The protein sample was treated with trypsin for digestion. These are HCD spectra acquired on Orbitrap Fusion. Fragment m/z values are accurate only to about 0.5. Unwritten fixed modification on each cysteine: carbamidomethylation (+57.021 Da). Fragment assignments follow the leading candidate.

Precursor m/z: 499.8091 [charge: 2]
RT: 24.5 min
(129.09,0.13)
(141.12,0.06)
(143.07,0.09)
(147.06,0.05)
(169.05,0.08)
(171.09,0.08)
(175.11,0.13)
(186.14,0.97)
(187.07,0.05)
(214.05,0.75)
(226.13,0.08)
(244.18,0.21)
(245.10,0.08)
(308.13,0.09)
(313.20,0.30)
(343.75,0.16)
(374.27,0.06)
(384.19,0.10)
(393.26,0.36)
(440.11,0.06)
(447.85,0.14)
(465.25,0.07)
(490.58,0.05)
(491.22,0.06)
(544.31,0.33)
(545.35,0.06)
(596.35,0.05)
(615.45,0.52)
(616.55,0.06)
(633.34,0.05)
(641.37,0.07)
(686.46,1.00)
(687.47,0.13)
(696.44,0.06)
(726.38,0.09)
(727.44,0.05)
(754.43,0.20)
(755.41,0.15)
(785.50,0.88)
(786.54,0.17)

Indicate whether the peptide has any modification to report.
None to report.

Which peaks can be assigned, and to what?
175.11  y(1) +R
374.27  y(3) +AK
544.31  y(5) +GL
615.45  y(6) +A
308.13  y(6)++
686.46  y(7) +A
343.75  y(7)++
785.50  y(8) +V
393.26  y(8)++
214.05  b(2) +NV
313.20  b(3) +V
384.19  b(4) +A
696.44  b(8)
186.14  a(2)
545.35  y(5) iso1
616.55  y(6) iso1
687.47  y(7) iso1
786.54  y(8) iso1

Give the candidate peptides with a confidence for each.
NVVAAGLAKR
Conf.: near certain, 99%